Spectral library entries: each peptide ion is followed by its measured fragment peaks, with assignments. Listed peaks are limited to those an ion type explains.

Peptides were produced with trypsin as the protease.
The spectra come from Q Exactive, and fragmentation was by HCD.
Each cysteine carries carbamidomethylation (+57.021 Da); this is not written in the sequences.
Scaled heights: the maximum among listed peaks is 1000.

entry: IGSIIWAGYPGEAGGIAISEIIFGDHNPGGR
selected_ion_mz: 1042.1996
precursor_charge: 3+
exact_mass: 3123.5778
#	mass/charge	Relative intensity	Annotation
1	240.134	225	b3-H2O
2	242.150	186	int(GIA)
3	258.145	211	b3
4	343.234	187	a4
5	353.218	233	b4-H2O
6	371.230	319	b4
7	386.215	368	y4
8	500.256	165	y5
9	637.316	399	y6
10	809.365	259	y8
11	956.433	291	y9
12	961.510	111	b9
13	1069.518	230	y10
14	1073.540	113	y22-H2O^2
15	1082.545	1000	y22^2
16	1164.071	107	y23^2
17	1182.590	251	y11
18	1192.587	270	y24^2
19	1228.117	219	y25^2
20	1297.639	123	b13-H2O
21	1312.654	123	y26-NH3^2
22	1321.158	206	y26^2
23	1398.677	469	y13
24	1511.753	201	y14
25	1582.803	309	y15
26	1809.897	109	y18
Posterior probability: 99%

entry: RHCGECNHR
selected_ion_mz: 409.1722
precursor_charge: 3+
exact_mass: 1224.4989
#	mass/charge	Relative intensity	Annotation
1	110.071	868	Imm-H
2	112.087	585	Imm-R-NH3
3	133.043	909	Imm-C(cam)
4	147.588	523	b2^2
5	175.119	1000	y1
6	227.602	434	b3^2
7	266.172	229	a2
8	277.141	312	b2-NH3
9	294.167	661	b2
10	320.635	336	b5^2
11	403.494	249	prec-NH3^3
12	426.221	784	y3
13	586.249	614	y4
Posterior probability: 99%

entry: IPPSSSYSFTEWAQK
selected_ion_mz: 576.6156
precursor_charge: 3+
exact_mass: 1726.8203
#	mass/charge	Relative intensity	Annotation
1	120.081	1000	Imm-F
2	129.102	254	y1-H2O
3	130.086	159	y1-NH3
4	136.076	669	Imm-Y
5	147.113	295	y1
6	159.092	402	Imm-W
7	183.149	211	a2
8	211.144	216	b2
9	257.161	124	y2-H2O
10	258.145	252	y2-NH3
11	275.172	183	y2
12	282.144	96	int(PPS)
13	346.209	318	y3
14	369.179	166	int(PPSS)
15	488.214	90	int(TEWA)
16	532.289	587	y4
17	551.286	161	b6-H2O
18	569.294	190	b6
19	619.274	165	int(PPSSSY)
20	643.314	96	y5-H2O
21	661.332	409	y5
22	732.353	188	b7
23	762.378	657	y6
24	801.376	329	b8-H2O
25	819.388	168	b8
26	909.447	214	y7
27	978.469	77	y8-H2O
28	979.468	84	y8-H2O isotope
29	996.476	140	y8
Posterior probability: 99%

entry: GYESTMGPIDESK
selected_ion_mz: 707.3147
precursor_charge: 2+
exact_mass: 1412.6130
#	mass/charge	Relative intensity	Annotation
1	102.055	164	Imm-E
2	129.103	227	y1-H2O
3	130.087	115	y1-NH3
4	136.076	511	Imm-Y
5	147.113	180	y1
6	155.082	84	int(GP)
7	171.078	61	int(ST-H2O)
8	189.088	44	int(ST)
9	193.098	1000	a2
10	199.072	80	int(ES-H2O)
11	201.124	80	int(ID-CO)
12	217.083	61	int(ES)
13	221.093	421	b2
14	229.118	96	int(ID)
15	234.145	118	y2
16	345.178	65	y3-H2O
17	350.134	88	b3
18	363.189	55	y3
19	455.215	50	int(PIDE)
20	478.217	165	y4
21	573.287	47	y5-H2O
22	688.356	183	y6
23	698.316	55	prec-H2O^2
24	745.375	527	y7
25	876.415	232	y8
26	977.460	99	y9
27	1064.495	203	y10
28	1193.550	43	y11
Posterior probability: 99%